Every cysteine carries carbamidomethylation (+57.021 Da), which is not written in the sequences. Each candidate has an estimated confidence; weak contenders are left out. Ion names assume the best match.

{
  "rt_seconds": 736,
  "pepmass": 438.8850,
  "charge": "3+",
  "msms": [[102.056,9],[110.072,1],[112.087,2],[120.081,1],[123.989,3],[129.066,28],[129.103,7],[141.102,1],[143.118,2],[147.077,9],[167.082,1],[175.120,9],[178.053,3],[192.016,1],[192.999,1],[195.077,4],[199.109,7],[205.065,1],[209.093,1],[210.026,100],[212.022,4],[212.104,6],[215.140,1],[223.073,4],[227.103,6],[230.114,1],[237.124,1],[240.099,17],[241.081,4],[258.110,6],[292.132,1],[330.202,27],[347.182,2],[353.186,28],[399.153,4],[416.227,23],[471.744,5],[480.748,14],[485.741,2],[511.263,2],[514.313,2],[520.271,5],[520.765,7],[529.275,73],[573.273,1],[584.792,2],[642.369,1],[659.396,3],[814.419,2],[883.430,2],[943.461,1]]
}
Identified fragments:
175.12	y1 +R
659.40	y6
330.20	y6^2+
416.23	y8^2+ +GD
480.75	y9^2+ +E
529.28	y10^2+ +P
353.19	y10^3+
258.11	b2 +EQ
514.31	y4-17
642.37	y6-17
814.42	y8-17
943.46	y9-17
471.74	y9-18^2+
520.27	y10-18^2+
520.77	y10-17^2+
584.79	y11-17^2+
240.10	b2-18
241.08	b2-17
102.06	a1
230.11	a2
129.07	GA internal
199.11	PE-28 internal
209.09	PE-18 internal
227.10	PE internal
399.15	PEGD internal
112.09	imm. R-17
Peptide call: EQPEGDGATVRR
Est. probability: 90%
Calculated mass: 1313.6324 Da; Error: +0.6 ppm; Share of listed intensity explained: 64%; Bonds covered: 5 of 11; Measured neutral mass: 1313.633 Da

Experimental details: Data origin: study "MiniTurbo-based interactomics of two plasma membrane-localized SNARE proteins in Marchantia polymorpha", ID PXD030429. Sampled organism(s): Marchantia polymorpha. The digestion used trypsin. Instrument: Q Exactive, HCD.